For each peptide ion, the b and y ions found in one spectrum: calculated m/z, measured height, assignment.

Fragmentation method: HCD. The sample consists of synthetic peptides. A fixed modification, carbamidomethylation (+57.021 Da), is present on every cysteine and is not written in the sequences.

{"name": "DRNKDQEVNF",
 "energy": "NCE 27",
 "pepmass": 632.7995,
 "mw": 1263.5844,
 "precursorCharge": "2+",
 "peak_list": {"166.0863": [12, "y1"], "272.1353": [5, "b2"], "280.1292": [65, "y2"], "315.1537": [3, "b5²⁺"], "379.1976": [15, "y3"], "386.1783": [4, "b3"], "443.7043": [28, "b7²⁺"], "493.2385": [91, "b8²⁺"], "508.2402": [3, "y4"], "514.2732": [14, "b4"], "550.2599": [100, "b9²⁺"], "575.2860": [26, "y9²⁺"], "629.3002": [35, "b5"], "636.2988": [7, "y5"], "757.3588": [19, "b6"], "886.4013": [44, "b7"], "985.4697": [100, "b8"], "993.4636": [3, "y8"], "1099.5127": [5, "b9"]}}

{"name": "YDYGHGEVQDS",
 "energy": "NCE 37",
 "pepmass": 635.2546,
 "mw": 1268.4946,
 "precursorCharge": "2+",
 "peak_list": {"106.0499": [51, "y1"], "221.0768": [44, "y2"], "279.0975": [25, "b2"], "349.1354": [5, "y3"], "411.6563": [5, "b7²⁺"], "461.1905": [5, "b8²⁺"], "636.2413": [22, "b5"], "693.2627": [34, "b6"], "822.3053": [100, "b7"], "921.3737": [39, "b8"], "991.4116": [5, "y9"]}}

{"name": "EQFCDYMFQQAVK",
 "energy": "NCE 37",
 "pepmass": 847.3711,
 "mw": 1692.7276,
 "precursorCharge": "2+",
 "peak_list": {"147.1128": [75, "y1"], "246.1812": [31, "y2"], "258.1085": [100, "b2"], "317.2183": [44, "y3"], "445.2769": [58, "y4"], "565.2710": [16, "y9²⁺"], "573.3355": [31, "y5"], "720.4039": [61, "y6"], "851.4444": [50, "y7"], "1014.5077": [31, "y8"], "1289.5653": [16, "y10"]}}

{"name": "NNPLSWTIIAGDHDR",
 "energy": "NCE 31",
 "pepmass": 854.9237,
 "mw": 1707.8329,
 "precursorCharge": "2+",
 "peak_list": {"175.1190": [70, "y1"], "229.0931": [98, "b2"], "290.1459": [13, "y2"], "326.1459": [77, "b3"], "427.2048": [100, "y3"], "439.2299": [15, "b4"], "526.2620": [14, "b5"], "542.2318": [12, "y4"], "599.2532": [61, "y5"], "670.2903": [80, "y6"], "740.8808": [12, "y13²⁺"], "783.3744": [91, "y7"], "896.4584": [65, "y8"], "997.5061": [86, "y9"], "1183.5854": [45, "y10"], "1270.6174": [44, "y11"], "1383.7015": [8, "y12"], "1480.7543": [6, "y13"]}}

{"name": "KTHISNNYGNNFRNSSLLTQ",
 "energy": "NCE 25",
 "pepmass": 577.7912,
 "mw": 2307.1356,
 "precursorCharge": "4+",
 "peak_list": {"147.0764": [100, "y1"], "248.1241": [58, "y2"], "361.2082": [4, "y3"], "398.2090": [5, "b7²⁺"], "479.7407": [6, "b8²⁺"], "565.2729": [6, "b10²⁺"], "612.2908": [11, "b16³⁺"], "687.6802": [4, "b18³⁺"], "721.3628": [18, "b19³⁺"], "917.9326": [22, "b16²⁺"], "974.4746": [71, "b17²⁺"], "1031.0167": [15, "b18²⁺"]}}

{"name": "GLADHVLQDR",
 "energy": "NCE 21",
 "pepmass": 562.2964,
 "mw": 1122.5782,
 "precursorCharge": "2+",
 "peak_list": {"171.1128": [37, "b2"], "175.1190": [43, "y1"], "290.1459": [22, "y2"], "357.1768": [17, "b4"], "384.2116": [63, "y6²⁺"], "418.2045": [22, "y3"], "441.7250": [32, "y7²⁺"], "477.2436": [100, "y8²⁺"], "494.2358": [25, "b5"], "531.2885": [62, "y4"], "593.3042": [32, "b6"], "630.3569": [31, "y5"], "767.4158": [19, "y6"], "949.4738": [41, "b9"]}}

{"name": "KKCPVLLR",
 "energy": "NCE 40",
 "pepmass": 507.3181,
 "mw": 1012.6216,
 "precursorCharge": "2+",
 "peak_list": {"175.1190": [100, "y1"], "257.1972": [6, "b2"], "288.2030": [10, "y2"], "299.2078": [6, "y5²⁺"], "401.2871": [4, "y3"], "417.2278": [4, "b3"], "443.2706": [3, "y7²⁺"], "500.3555": [3, "y4"], "597.4083": [53, "y5"], "757.4389": [56, "y6"], "885.5339": [18, "y7"]}}

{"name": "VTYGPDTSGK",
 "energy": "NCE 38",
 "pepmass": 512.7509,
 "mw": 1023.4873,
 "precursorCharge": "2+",
 "peak_list": {"147.1128": [100, "y1"], "201.1234": [55, "b2"], "204.1343": [30, "y2"], "291.1663": [35, "y3"], "302.6505": [21, "y6²⁺"], "392.2140": [46, "y4"], "507.2409": [15, "y5"], "604.2937": [52, "y6"], "661.3151": [89, "y7"], "824.3785": [63, "y8"], "925.4261": [21, "y9"]}}

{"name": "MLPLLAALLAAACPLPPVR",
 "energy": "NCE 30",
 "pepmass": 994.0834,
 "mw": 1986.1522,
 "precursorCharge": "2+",
 "peak_list": {"175.1190": [14, "y1"], "245.1318": [7, "b2"], "342.1846": [5, "b3"], "455.2686": [22, "b4"], "468.2929": [86, "y4"], "568.3527": [14, "b5"], "639.3898": [22, "b6"], "678.4297": [39, "y6"], "710.4269": [49, "b7"], "823.5110": [45, "b8"], "838.4604": [78, "y7"], "909.4975": [71, "y8"], "936.5951": [12, "b9"], "980.5346": [94, "y9"], "1007.6322": [7, "b10"], "1051.5717": [100, "y10"], "1078.6693": [5, "b11"], "1164.6558": [69, "y11"], "1277.7399": [36, "y12"], "1348.7770": [40, "y13"], "1419.8141": [38, "y14"], "1532.8981": [6, "y15"]}}

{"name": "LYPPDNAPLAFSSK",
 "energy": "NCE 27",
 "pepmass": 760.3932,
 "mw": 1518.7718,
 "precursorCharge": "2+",
 "peak_list": {"147.1128": [1, "y1"], "234.1448": [1, "y2"], "277.1547": [2, "b2"], "321.1768": [1, "y3"], "374.2074": [1, "b3"], "375.2133": [1, "y7²⁺"], "468.2453": [1, "y4"], "471.2602": [1, "b4"], "539.2824": [1, "y5"], "573.7931": [2, "y11²⁺"], "622.3195": [100, "y12²⁺"], "700.3301": [1, "b6"], "703.8512": [1, "y13²⁺"], "749.4192": [1, "y7"], "771.3672": [1, "b7"], "820.4564": [1, "y8"], "934.4993": [1, "y9"], "981.5040": [1, "b9"], "1049.5262": [1, "y10"], "1146.5790": [2, "y11"], "1243.6317": [2, "y12"]}}

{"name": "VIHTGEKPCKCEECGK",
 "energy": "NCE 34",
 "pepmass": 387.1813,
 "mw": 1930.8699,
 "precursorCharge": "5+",
 "peak_list": {"147.1128": [39, "y1"], "204.1343": [67, "y2"], "350.2187": [7, "b3"], "364.1649": [82, "y3"], "389.8246": [23, "y9³⁺"], "432.5229": [8, "y10³⁺"], "455.6915": [13, "y7²⁺"], "493.2075": [42, "y4"], "494.5442": [11, "y12³⁺"], "528.2268": [12, "y13³⁺"], "535.7068": [31, "y8²⁺"], "573.9131": [9, "y14³⁺"], "584.2332": [100, "y9²⁺"], "622.2501": [32, "y5"], "648.2807": [25, "y10²⁺"], "741.3127": [22, "y12²⁺"], "782.2808": [65, "y6"], "910.3757": [30, "y7"], "1070.4064": [14, "y8"], "1167.4591": [35, "y9"]}}

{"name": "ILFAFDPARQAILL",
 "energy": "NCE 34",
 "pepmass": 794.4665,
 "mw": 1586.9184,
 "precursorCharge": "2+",
 "peak_list": {"132.1019": [4, "y1"], "227.1754": [93, "b2"], "245.1860": [29, "y2"], "374.2438": [26, "b3"], "445.2809": [8, "b4"], "516.2873": [1, "b9²⁺"], "580.3166": [4, "b10²⁺"], "592.3494": [2, "b5"], "615.8351": [1, "b11²⁺"], "707.3763": [2, "b6"], "713.4669": [2, "y6"], "784.5040": [2, "y7"], "881.5567": [100, "y8"], "996.5837": [11, "y9"], "1031.5673": [3, "b9"], "1143.6521": [15, "y10"], "1159.6259": [4, "b10"], "1214.6892": [14, "y11"], "1230.6630": [26, "b11"], "1343.7471": [15, "b12"], "1361.7576": [17, "y12"], "1456.8311": [1, "b13"], "1474.8417": [2, "y13"]}}

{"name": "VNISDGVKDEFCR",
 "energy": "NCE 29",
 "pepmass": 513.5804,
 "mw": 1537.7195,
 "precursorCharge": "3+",
 "peak_list": {"175.1190": [3, "y1"], "214.1186": [37, "b2"], "327.2027": [2, "b3"], "335.1496": [3, "y2"], "427.6949": [13, "y6²⁺"], "477.2291": [2, "y7²⁺"], "482.2180": [8, "y3"], "505.7398": [31, "y8²⁺"], "529.2617": [1, "b5"], "563.2533": [29, "y9²⁺"], "586.2831": [1, "b6"], "606.7693": [100, "y10²⁺"], "611.2606": [11, "y4"], "663.3113": [99, "y11²⁺"], "720.3328": [87, "y12²⁺"], "726.2875": [27, "y5"], "854.3825": [26, "y6"], "953.4509": [2, "y7"], "1010.4724": [8, "y8"], "1125.4994": [5, "y9"], "1212.5314": [12, "y10"]}}